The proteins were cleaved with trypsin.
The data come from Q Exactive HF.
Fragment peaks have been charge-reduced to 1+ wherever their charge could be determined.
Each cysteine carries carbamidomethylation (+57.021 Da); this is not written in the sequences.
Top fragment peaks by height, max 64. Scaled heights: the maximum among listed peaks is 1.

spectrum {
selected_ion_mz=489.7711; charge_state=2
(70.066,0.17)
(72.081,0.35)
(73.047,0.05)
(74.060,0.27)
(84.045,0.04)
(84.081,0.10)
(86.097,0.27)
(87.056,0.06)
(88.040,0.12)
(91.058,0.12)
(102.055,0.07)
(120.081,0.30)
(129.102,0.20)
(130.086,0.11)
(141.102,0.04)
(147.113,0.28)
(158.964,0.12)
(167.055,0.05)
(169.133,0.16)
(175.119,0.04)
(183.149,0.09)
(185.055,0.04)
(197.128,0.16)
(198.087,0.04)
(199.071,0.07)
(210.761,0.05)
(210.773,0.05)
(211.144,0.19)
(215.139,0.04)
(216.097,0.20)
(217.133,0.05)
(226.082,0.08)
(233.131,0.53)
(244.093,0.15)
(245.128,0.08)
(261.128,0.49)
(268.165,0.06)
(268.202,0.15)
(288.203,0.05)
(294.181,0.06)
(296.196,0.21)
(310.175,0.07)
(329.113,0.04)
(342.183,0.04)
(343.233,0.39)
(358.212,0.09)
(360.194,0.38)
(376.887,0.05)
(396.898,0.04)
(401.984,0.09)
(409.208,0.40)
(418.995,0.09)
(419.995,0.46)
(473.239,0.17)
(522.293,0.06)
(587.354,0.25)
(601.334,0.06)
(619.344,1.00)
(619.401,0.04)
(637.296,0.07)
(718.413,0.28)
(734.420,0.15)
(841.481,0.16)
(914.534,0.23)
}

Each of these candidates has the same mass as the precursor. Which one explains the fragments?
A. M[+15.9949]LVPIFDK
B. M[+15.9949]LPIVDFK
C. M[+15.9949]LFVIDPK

Option: A; peptide: M[+15.9949]LVPIFDK. How many b and y ions does each candidate match? 8 for A, 5 for B and 3 for C.

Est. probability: 99%
Annotation: 70.066 -> immonium P, 72.081 -> immonium V, 84.081 -> immonium K-NH3, 86.097 -> immonium L/I, 88.040 -> immonium D, 120.081 -> immonium F, 129.102 -> y1-H2O, 130.086 -> y1-NH3, 147.113 -> y1, 183.149 -> internal PI-CO, 197.128 -> b2-CH4SO, 211.144 -> internal PI, 233.131 -> a2, 261.128 -> b2, 296.196 -> b3-CH4SO, 310.175 -> y5++, 342.183 -> b3-H2O, 358.212 -> internal PIF, 360.194 -> b3, 409.208 -> y3, 473.239 -> internal PIFD, 522.293 -> y4, 601.334 -> y5-H2O, 619.344 -> y5, 718.413 -> y6